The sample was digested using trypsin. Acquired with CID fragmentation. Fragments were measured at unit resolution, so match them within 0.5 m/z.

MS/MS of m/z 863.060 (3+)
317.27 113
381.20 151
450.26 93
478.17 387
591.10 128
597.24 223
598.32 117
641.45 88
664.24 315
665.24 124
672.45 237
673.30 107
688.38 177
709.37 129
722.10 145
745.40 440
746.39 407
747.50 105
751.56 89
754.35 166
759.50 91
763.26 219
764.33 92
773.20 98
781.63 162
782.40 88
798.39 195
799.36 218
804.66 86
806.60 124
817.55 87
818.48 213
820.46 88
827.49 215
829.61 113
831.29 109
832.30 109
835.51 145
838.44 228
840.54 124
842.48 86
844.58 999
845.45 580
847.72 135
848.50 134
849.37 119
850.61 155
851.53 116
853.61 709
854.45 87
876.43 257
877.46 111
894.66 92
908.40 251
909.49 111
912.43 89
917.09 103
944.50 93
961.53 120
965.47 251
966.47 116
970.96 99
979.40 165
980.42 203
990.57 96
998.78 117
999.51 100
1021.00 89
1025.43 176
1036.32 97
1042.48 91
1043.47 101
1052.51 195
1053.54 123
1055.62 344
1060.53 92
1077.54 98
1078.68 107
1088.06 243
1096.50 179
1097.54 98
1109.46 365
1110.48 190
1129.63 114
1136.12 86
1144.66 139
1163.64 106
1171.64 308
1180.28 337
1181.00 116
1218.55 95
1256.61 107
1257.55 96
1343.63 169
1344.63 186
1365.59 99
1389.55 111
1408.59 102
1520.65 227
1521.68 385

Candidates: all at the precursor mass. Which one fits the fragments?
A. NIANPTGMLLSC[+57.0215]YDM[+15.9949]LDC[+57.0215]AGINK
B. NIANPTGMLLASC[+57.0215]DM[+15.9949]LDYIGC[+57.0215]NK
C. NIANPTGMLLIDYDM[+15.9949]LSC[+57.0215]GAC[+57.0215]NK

The peptide is NIANPTGMLLASC[+57.0215]DM[+15.9949]LDYIGC[+57.0215]NK (B). Totals of matched b and y ions: 9 for A, 16 for B and 12 for C.

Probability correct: 99%
Matched peaks:
478.17 y4
591.10 y5
672.45 b13++
754.35 y6
799.36 b8
838.44 y14++
912.43 b9
965.47 y8-NH3
966.47 y8-NH3 M+1
1025.43 b10
1055.62 b19++
1088.06 y19++
1096.50 b11
1097.54 b11 M+1
1129.63 y9
1171.64 y21-H2O++
1180.28 y21++
1343.63 b13